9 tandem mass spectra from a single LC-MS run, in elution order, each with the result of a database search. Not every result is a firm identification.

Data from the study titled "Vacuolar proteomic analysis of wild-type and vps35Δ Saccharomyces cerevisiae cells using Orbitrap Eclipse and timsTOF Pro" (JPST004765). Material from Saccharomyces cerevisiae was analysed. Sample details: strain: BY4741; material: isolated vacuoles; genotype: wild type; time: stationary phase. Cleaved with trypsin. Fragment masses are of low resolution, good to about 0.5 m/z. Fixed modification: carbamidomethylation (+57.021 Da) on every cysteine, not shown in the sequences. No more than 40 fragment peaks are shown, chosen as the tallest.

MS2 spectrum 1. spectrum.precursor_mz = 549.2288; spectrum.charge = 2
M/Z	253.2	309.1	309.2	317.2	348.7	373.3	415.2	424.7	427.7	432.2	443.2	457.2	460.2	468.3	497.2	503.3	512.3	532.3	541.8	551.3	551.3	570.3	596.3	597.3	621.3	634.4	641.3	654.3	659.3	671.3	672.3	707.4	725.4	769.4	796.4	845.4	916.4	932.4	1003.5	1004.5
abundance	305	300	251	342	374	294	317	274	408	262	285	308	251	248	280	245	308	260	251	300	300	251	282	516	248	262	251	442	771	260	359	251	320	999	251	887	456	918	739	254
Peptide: THEYQADAY, 45%; or another sequence or form, 55%
Fragment matches: 253.2 (y2); 641.3 (b5-18); 659.3 (b5); 845.4 (b7); 916.4 (b8)

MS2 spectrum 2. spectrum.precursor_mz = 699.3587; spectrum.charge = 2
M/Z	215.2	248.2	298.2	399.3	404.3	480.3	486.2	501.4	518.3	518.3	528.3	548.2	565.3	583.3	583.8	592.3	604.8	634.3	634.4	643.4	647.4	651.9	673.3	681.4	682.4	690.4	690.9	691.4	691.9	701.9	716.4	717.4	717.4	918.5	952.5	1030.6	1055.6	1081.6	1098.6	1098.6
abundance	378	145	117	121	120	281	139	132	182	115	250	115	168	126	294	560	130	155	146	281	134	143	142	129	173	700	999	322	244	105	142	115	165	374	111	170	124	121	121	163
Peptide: TIQHSDSQVNRL, 85%; or another sequence or form, 15%
Molecular formula: C57H96N20O21
Cleavage: one end was not made by the enzyme
Fragment matches: 215.2 (b2); 480.3 (b4); 501.4 (y4); 528.3 (y9^2); 592.3 (y10^2); 682.4 (b6); 690.4 (p-18^2); 716.4 (y6); 918.5 (y8); 1055.6 (y9)

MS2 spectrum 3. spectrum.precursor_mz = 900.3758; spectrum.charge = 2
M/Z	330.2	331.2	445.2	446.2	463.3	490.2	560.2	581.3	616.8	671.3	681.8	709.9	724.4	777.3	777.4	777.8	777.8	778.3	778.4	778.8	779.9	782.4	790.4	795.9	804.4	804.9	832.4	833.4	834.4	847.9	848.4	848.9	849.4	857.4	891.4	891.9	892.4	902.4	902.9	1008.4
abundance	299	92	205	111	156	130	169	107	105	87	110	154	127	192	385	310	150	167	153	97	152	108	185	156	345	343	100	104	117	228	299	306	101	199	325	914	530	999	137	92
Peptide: FVTDYNSERQDDHSS, 99%
Molecular formula: C74H106N22O31
Cleavage: one end was not made by the enzyme
Fragment matches: 330.2 (y3 or b3-18); 445.2 (y4 or b4-18); 463.3 (b4); 560.2 (y5); 671.3 (y6-17); 777.4 (y13^2); 804.4 (b13^2); 891.4 (p-18^2)

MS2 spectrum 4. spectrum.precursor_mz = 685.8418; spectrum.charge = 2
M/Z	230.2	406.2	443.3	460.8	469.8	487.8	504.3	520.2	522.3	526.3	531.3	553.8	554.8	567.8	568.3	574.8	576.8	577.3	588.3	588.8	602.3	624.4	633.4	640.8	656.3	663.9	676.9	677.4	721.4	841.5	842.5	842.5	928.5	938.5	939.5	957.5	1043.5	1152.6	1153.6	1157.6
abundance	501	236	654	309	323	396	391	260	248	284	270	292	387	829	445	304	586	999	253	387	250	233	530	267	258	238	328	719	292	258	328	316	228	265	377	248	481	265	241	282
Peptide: VDLDSTVHSPTIS, 99%
Molecular formula: C58H95N15O23
Cleavage: one end was not made by the enzyme
Fragment matches: 443.3 (b4); 504.3 (y5); 522.3 (y10^2); 526.3 (b10^2); 576.8 (b11^2); 633.4 (b12^2); 676.9 (p-18^2); 841.5 (y8); 928.5 (y9); 1043.5 (y10); 1152.6 (b11); 1153.6 (b11+i)

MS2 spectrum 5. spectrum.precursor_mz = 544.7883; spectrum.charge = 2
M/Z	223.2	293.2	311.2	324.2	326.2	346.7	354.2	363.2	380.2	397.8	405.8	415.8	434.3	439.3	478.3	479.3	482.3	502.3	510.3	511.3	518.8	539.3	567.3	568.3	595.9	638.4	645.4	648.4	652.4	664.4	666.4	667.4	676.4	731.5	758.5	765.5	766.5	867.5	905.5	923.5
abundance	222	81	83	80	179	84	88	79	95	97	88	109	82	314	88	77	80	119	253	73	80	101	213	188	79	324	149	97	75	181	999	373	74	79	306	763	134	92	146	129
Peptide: LTHLKGDTGF, 25%; or another sequence or form, 75%
Fragment matches: 223.2 (y2); 439.3 (y4); 478.3 (y5-18); 765.5 (b7); 766.5 (b7+i); 905.5 (b9-18); 923.5 (b9)

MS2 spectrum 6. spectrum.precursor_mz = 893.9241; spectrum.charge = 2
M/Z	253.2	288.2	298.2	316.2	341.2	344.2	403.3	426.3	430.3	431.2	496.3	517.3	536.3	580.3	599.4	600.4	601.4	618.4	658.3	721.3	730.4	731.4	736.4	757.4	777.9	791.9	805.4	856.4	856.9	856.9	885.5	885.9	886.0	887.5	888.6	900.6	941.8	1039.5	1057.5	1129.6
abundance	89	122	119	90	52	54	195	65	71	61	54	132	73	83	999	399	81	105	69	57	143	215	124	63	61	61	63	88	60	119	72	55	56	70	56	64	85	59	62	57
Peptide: EWIDNDNGLMPVEVR, 90%
Molecular formula: C77H119N21O26S
Cleavage: one end was not made by the enzyme
Fragment matches: 288.2 (a2); 298.2 (b2-18); 316.2 (b2); 403.3 (y3); 599.4 (y5); 600.4 (y5+i); 658.3 (b5); 730.4 (y6); 736.4 (y13^2); 887.5 (b7); 900.6 (y8); 1039.5 (b9-18); 1057.5 (b9); 1129.6 (y10)

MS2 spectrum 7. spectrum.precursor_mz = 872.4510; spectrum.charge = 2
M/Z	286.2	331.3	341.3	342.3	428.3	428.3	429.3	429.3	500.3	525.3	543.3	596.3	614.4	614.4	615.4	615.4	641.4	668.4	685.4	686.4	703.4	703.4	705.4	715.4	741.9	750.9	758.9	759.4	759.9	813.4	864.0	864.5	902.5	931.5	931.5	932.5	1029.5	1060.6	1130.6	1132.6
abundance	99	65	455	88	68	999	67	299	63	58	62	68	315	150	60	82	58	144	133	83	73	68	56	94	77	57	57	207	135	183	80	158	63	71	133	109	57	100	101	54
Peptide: QLVSRGGCGNTQPTIR, 45%; or another sequence or form, 55%
Fragment matches: 341.3 (b3); 428.3 (b4); 429.3 (b4+i); 543.3 (y10-18^2); 596.3 (y5-18); 614.4 (y5); 641.4 (b6); 715.4 (y6); 1130.6 (b11)

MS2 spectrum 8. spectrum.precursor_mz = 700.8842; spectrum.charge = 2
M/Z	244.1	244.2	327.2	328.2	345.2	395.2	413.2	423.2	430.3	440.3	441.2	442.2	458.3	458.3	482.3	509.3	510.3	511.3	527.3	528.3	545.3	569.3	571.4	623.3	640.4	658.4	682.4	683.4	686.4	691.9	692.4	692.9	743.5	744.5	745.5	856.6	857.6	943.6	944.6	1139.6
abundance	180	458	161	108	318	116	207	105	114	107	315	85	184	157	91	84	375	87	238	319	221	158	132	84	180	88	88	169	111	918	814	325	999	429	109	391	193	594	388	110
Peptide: QDTLSIGDLTIPK, 99%
Molecular formula: C61H105N15O22
Cleavage: one end was not made by the enzyme
Fragment matches: 244.2 (y2); 327.2 (b3-18); 345.2 (b3); 430.3 (a4); 440.3 (b4-18); 441.2 (b4-17); 442.2 (b4-17+i); 458.3 (b4 or y4); 527.3 (b5-18); 528.3 (b5-17); 545.3 (b5); 571.4 (y5); 640.4 (b6-18); 658.4 (b6); 686.4 (y6); 691.9 (p-18^2); 743.5 (y7); 744.5 (y7+i); 856.6 (y8); 857.6 (y8+i); 943.6 (y9); 944.6 (y9+i); 1139.6 (b11-18)

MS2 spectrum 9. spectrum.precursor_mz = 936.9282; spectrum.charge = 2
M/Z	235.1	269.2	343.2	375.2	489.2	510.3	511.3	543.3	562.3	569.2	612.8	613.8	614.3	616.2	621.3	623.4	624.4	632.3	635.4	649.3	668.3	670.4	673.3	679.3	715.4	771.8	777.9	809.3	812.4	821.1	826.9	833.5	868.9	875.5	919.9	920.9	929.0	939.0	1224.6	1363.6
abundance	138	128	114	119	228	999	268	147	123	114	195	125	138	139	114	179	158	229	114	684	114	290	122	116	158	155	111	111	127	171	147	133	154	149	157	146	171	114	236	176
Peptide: SFANDNPEM(+15.99)DLLSTFR, 65%; or another sequence or form, 35%
Fragment matches: 235.1 (b2); 510.3 (y4); 511.3 (y4+i); 612.8 (y10^2); 621.3 (a6); 623.4 (y5); 632.3 (b6-17); 649.3 (b6); 833.5 (y7-18); 875.5 (b8); 1224.6 (y10); 1363.6 (b12)